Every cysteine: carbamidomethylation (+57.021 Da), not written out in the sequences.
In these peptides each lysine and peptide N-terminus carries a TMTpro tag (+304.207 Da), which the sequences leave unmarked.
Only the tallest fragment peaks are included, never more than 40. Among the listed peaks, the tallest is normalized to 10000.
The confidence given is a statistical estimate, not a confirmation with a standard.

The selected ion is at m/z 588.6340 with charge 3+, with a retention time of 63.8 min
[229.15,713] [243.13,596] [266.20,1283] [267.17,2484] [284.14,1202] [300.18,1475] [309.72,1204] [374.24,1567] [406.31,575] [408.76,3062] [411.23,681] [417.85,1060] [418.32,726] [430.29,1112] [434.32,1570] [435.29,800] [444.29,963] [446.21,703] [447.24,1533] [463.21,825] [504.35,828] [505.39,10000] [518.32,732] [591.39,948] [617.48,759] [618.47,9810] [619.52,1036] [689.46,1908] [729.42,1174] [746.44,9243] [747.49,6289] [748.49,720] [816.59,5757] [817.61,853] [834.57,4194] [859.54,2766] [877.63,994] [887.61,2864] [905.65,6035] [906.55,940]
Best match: EAIESAIGGNAYQH
Probability correct: 99%
Could also be: none in contention
Formula: C70[13C]7H119N19[15N]2O26
Precursor mass error: -0.5 ppm
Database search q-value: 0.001
Source protein: Dynein light chain Tctex-type 1 (DYNLT1, P63172)
Species: Homo sapiens
Cleavage: one end was not made by the enzyme
Stretches of unproven order: E4-S5, G9-N10, Q13-H14
Peak labels: y2-H2O (266.20); y2-NH3 (267.17); y2 (284.14); a1 (406.31); b5++ (417.85); y8++ or y3-NH3 (430.29); b1 (434.32); y3 (447.24); b2 (505.39); y4 (518.32); b3 (618.47); b3 isotope (619.52); y6 (689.46); y7-NH3 or b4-H2O (729.42); y7 (746.44); b5-H2O (816.59); b5-H2O isotope (817.61); b5 (834.57); y8 (859.54); a6 (877.63); b6-H2O (887.61); b6 (905.65); b6 isotope (906.55)

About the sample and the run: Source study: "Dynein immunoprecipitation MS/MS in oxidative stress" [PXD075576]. The analysed material came from Homo sapiens. Digestion protease: trypsin. Instrument and fragmentation method: Orbitrap Eclipse, HCD. Fragment m/z values are accurate only to about 0.5.